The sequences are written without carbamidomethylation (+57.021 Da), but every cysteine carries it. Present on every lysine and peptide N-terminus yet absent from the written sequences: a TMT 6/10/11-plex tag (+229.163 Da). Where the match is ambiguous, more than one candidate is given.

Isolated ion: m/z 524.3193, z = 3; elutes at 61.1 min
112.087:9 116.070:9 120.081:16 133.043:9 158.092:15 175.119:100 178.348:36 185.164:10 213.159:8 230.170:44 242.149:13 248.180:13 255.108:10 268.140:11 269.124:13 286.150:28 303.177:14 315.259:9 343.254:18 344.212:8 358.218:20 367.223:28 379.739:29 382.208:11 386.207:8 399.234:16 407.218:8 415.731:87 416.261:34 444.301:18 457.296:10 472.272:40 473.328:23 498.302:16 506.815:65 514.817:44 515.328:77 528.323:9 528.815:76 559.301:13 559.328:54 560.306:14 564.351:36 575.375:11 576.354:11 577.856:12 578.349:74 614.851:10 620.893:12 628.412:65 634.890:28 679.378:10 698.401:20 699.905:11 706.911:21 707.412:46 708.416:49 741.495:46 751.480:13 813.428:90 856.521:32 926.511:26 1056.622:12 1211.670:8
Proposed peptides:
* LTDRDIIVLQR, probability 99%
Molecular formula: C66[13C]4H124N19[15N]O20; Precursor error: -2.8 ppm; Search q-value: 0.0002; Precursor neutral mass: 1569.936 Da; Order not fixed by the main ion series: none
Peak annotations: y1 at 175.119 | b5-NH3 at 813.428 | b5(2+) at 415.731 | y4 at 515.328 | b7(2+) at 528.815 | b8(2+) at 578.349 | y8(2+) at 506.815 | y5 at 628.412 | b3 at 559.328 | y6 at 741.495 | whole tag at 230.170 | b6(2+) at 472.272 | y3 at 416.261 | y7 at 856.521 | b9(2+) at 634.890 | y2-NH3 at 286.150 | b6-NH3 at 926.511 | b4(2+) at 358.218 | b4-NH3 at 698.401 | b2 at 444.301 | b1 at 343.254 | y4-NH3 at 498.302 | y3-NH3 at 399.234 | y1-NH3 at 158.092 | y2 at 303.177 | int LQ at 242.149 | b7 at 1056.622 | y10(2+) at 614.851 | int IV-CO at 185.164 | R-NH3 immonium at 112.087 | a1 at 315.259 | int IV at 213.159 | y10-NH3 at 1211.670 | b5-NH3(2+) at 407.218

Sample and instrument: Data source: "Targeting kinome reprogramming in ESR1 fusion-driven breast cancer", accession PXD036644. Species listed for the study: Homo sapiens and Mus musculus. Sample details: material: patient-derived xenograft tumor; clinical group: ER-positive breast cancer; fraction: 04. The proteins had been digested by trypsin. Peptides were fragmented with HCD and the spectra were recorded on LTQ Orbitrap.